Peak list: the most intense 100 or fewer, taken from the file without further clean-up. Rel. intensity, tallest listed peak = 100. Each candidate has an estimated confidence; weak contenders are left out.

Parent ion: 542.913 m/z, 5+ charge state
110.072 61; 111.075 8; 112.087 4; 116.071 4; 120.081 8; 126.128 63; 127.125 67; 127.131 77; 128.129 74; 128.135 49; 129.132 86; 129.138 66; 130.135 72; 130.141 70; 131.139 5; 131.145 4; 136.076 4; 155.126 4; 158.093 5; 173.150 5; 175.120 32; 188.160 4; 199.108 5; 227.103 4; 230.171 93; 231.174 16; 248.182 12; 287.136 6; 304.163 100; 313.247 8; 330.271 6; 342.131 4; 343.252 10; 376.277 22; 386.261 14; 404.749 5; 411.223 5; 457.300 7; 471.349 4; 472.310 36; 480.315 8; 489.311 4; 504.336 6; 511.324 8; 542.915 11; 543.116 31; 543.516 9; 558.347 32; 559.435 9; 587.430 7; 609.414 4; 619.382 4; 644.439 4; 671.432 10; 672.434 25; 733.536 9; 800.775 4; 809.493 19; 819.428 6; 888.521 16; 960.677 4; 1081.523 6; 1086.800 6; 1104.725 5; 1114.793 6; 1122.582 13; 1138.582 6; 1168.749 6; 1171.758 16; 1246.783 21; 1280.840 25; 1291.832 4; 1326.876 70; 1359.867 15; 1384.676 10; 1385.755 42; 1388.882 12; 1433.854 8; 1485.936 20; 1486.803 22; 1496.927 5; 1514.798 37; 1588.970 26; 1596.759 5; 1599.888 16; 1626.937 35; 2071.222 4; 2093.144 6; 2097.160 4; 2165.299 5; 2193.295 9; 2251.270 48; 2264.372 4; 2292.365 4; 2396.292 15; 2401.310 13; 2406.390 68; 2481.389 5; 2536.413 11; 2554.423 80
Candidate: [TMT6plex]-K[TMT6plex]LGK[TMT6plex]PDFDC[Carbamidomethyl]SK[TMT6plex]VDER, probability 0.99
PTMs: a TMT 6/10/11-plex tag on the N-terminus, a TMT 6/10/11-plex tag on K1, a TMT 6/10/11-plex tag on K4, carbamidomethylation on C9 and a TMT 6/10/11-plex tag on K11
Calculated mass: 2709.5295 Da
Share of listed intensity explained: 54%
Bond coverage: 8 of 14
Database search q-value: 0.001
From protein: FAD-linked sulfhydryl oxidase ALR (GFER, P55789)
Protein positions: 180-194
Observed mass: 2709.529 Da
Annotation:
* 112.087 = imm(R-NH3)
* 120.081 = imm(F)
* 126.128 = reporter
* 127.125 = reporter
* 127.131 = reporter
* 128.129 = reporter
* 128.135 = reporter
* 129.132 = reporter
* 129.138 = reporter
* 130.135 = reporter
* 130.141 = reporter
* 131.139 = reporter
* 131.145 = reporter
* 158.093 = y1-NH3
* 175.120 = y1
* 230.171 = tag ion
* 231.174 = tag ion M+1
* 287.136 = y2-NH3
* 304.163 = y2
* 542.915 = p⁵⁺
* 543.116 = p⁵⁺ M+1
* 559.435 = a1
* 587.430 = b1
* 1086.800 = a4
* 1114.793 = b4
* 1122.582 = y7
* 1326.876 = b6
* 1384.676 = y9
* 1588.970 = b8
* 1596.759 = y11
* 2165.299 = a11
* 2193.295 = b11
* 2264.372 = a12
* 2292.365 = b12
* 2536.413 = b14

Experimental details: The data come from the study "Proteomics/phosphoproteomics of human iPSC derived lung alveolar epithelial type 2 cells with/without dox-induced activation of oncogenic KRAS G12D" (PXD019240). The biological source of the sample is Homo sapiens. Recorded for this sample: strain: iPSC line with NKX2-1 GFP and SFTPC tdTomato reporters; material: iPSC-derived alveolar epithelial type 2 cells; genotype: doxycycline-inducible KRAS G12D in AAVS1; extract: whole proteome; tmt mix: doxycycline vs vehicle. The proteins had been digested by trypsin. Instrument | Q Exactive HF-X. Fragment peaks have been charge-reduced to 1+ wherever their charge could be determined.